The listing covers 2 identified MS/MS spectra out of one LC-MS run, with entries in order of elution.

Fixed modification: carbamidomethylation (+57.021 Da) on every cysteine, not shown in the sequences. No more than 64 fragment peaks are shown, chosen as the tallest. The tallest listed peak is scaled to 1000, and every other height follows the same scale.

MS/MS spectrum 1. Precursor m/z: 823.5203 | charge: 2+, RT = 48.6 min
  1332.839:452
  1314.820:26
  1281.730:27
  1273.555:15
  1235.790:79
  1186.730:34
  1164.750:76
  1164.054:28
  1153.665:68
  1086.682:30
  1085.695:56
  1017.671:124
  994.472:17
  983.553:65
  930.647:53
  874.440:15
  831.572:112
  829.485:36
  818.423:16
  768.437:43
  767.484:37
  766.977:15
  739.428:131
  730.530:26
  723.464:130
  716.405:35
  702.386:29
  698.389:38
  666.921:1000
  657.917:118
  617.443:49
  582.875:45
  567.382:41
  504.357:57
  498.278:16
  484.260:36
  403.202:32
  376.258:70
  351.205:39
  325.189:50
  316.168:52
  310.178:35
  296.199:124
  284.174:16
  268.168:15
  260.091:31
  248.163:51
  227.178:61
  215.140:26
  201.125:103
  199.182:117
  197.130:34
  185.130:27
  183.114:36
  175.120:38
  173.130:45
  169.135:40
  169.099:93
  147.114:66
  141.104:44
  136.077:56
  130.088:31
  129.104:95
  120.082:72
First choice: ISIPAFSVTLIKKTK
ID confidence: confident
Mass error: +5.0 ppm
Peak annotations: [(666.921, "y12^2+"), (1332.839, "y12"), (723.464, "y13^2+"), (296.199, "b3-H2O"), (1017.671, "y9"), (657.917, "y12-H2O^2+"), (199.182, "internal-LI-CO"), (831.572, "y7"), (201.125, "b2"), (129.104, "y1-H2O"), (169.099, "internal-PA"), (1235.790, "y11"), (1164.750, "y10"), (120.082, "immonium F"), (376.258, "y3"), (147.114, "y1"), (227.178, "internal-LI"), (504.357, "y4"), (930.647, "y8"), (316.168, "internal-PAF"), (248.163, "y2"), (617.443, "y5"), (582.875, "y10^2+"), (173.130, "a2"), (141.104, "internal-PA-CO"), (698.389, "b7-H2O"), (183.114, "b2-H2O"), (716.405, "b7"), (197.130, "internal-TL-H2O"), (403.202, "internal-PAFS"), (130.088, "y1-NH3"), (215.140, "internal-TL"), (730.530, "y6"), (1314.820, "y12-H2O"), (766.977, "y14^2+")]

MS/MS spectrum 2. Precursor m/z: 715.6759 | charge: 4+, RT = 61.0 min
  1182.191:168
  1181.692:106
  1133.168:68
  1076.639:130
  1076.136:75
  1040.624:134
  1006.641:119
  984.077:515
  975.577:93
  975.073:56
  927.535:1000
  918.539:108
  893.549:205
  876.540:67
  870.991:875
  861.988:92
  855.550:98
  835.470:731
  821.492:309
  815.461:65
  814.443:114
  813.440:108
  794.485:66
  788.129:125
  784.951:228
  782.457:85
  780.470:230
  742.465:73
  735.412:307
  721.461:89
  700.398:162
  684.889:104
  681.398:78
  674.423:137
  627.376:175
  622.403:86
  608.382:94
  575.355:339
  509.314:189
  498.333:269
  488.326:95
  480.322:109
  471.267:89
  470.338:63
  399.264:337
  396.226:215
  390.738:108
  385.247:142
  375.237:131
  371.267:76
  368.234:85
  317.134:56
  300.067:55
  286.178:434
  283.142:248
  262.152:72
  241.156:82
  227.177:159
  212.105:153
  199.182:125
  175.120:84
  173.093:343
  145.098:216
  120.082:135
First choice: TALLVPNALIIATVTDRYIFVSLLSR
ID confidence: confident
Mass error: +3.9 ppm
Peak annotations: [(927.535, "y16^2+"), (870.991, "y15^2+"), (835.470, "y14^2+"), (984.077, "y17^2+"), (286.178, "b3"), (173.093, "b2"), (575.355, "y5"), (399.264, "b4"), (821.492, "y7"), (735.412, "y12^2+"), (498.333, "b5"), (283.142, "internal-PNA"), (780.470, "b8"), (784.951, "y13^2+"), (145.098, "a2"), (396.226, "internal-PNAL"), (893.549, "b9"), (509.314, "internal-PNALI"), (627.376, "y10^2+"), (1182.191, "y21^2+ iso1"), (227.177, "internal-LL"), (212.105, "internal-PN"), (385.247, "internal-IATV"), (674.423, "y6"), (120.082, "immonium F"), (1040.624, "y18^2+"), (375.237, "y3"), (1076.639, "y19^2+ iso1"), (788.129, "y21^3+"), (199.182, "internal-LL-CO"), (1006.641, "b10"), (480.322, "b5-H2O"), (918.539, "y16-H2O^2+"), (1181.692, "y21^2+"), (684.889, "y11^2+"), (488.326, "y4"), (975.577, "y17-NH3^2+"), (861.988, "y15-H2O^2+"), (175.120, "y1"), (371.267, "a4"), (1076.136, "y19^2+"), (262.152, "y2"), (1133.168, "y20^2+"), (470.338, "a5"), (975.073, "y17-H2O^2+")]

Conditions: The sample under study is from Homo sapiens. The enzyme used for digestion was trypsin. The fragments were produced by HCD.